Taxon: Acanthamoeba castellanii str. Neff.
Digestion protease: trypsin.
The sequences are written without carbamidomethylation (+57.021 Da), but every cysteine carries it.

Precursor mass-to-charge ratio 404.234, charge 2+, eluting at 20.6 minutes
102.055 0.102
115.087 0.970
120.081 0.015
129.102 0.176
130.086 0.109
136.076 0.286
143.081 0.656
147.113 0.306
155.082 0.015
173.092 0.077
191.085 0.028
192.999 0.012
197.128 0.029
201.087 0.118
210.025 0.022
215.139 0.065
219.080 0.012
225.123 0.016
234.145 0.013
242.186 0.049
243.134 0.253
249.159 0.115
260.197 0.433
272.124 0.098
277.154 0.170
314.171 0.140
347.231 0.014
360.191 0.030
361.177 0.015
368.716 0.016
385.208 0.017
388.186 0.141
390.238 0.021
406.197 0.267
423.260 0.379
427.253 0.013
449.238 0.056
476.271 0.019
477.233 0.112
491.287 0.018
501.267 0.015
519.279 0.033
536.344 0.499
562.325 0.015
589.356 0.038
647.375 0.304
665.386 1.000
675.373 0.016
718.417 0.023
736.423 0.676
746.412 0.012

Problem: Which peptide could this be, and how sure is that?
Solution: AAELYLK - 99%

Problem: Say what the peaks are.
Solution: y1 = 147.113 | y2 = 260.197 | y3 = 423.260 | y4 = 536.344 | y5 = 665.386 | y6 = 736.423 | y6 2+ = 368.716 | b2 = 143.081 | b3 = 272.124 | b4 = 385.208 | y1-H2O = 129.102 | y1-NH3 = 130.086 | y2-H2O = 242.186 | y5-H2O = 647.375 | y6-H2O = 718.417 | a2 = 115.087 | int(AE-CO) = 173.092 | int(AE) = 201.087 | int(EL-CO) = 215.139 | int(EL-H2O) = 225.123 | int(EL) = 243.134 | int(LY-CO) = 249.159 | int(LY) = 277.154 | int(AEL) = 314.171 | int(ELY-H2O) = 388.186 | int(LYL) = 390.238 | int(ELY) = 406.197 | int(AELY) = 477.233 | int(ELYL) = 519.279 | immonium E = 102.055 | immonium Y = 136.076

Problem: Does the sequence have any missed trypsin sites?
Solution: No missed sites.